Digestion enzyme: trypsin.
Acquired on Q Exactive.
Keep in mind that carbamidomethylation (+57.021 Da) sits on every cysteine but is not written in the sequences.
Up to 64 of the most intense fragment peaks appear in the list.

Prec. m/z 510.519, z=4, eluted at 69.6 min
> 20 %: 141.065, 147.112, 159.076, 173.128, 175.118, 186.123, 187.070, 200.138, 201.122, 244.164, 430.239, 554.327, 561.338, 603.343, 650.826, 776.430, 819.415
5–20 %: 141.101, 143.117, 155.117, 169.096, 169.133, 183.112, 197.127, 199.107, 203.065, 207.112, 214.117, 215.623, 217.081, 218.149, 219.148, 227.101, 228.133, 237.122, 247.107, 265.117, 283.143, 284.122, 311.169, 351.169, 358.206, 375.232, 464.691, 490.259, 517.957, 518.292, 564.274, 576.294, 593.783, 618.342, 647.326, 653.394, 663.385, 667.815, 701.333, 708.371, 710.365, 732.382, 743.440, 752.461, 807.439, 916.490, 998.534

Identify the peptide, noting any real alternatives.
GEDSVPETVHHVVVPVNPK (near certain, 99%)

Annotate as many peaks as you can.
a(2) (159.076), y(1) (147.112), y(5) (554.327), y(2) (244.164), b(2) (187.070), y(14)^2 (776.430), PVN internal (311.169), y(3) (358.206), PETVHH internal (701.333), y(7) (752.461), y(12)^2 (663.385), y(14)^3 isotope (518.292), y(14)^3 (517.957), PETVH internal (564.274), y(6) (653.394)